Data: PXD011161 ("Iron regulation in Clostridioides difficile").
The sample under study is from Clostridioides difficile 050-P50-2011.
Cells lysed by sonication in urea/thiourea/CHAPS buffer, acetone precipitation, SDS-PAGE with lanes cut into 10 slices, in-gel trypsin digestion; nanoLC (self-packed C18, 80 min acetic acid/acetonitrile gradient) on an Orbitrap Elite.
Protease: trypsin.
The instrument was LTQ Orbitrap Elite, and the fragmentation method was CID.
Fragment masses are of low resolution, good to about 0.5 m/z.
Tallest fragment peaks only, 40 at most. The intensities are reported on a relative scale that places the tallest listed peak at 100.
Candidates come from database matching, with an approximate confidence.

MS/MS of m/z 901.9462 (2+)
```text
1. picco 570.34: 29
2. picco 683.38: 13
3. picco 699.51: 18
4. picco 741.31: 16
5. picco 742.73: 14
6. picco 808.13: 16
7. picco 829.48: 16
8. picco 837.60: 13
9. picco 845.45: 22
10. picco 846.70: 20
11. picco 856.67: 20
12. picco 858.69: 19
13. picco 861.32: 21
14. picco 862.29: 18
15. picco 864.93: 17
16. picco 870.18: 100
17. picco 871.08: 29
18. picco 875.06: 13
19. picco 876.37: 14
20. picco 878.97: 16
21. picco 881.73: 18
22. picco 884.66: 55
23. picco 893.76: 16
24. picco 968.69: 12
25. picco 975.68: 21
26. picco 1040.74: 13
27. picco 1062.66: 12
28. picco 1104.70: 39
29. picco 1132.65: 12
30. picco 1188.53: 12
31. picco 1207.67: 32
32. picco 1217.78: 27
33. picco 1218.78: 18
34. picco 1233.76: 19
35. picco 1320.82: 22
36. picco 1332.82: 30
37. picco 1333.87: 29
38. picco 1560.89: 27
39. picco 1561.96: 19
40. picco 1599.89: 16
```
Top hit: NKDIDIEEYIYM[Oxidation]IK
Posterior probability: 99%
Calculated monoisotopic mass: 1801.8808 Da | Intensity explained: 33%
Marked peaks: 570.34 -> y(4), 699.51 -> b(6), 846.70 -> y(6), 975.68 -> y(7), 1104.70 -> y(8), 1217.78 -> y(9), 1218.78 -> y(9) isotope, 1233.76 -> b(10), 1332.82 -> y(10), 1333.87 -> y(10) isotope, 1560.89 -> y(12), 1561.96 -> y(12) isotope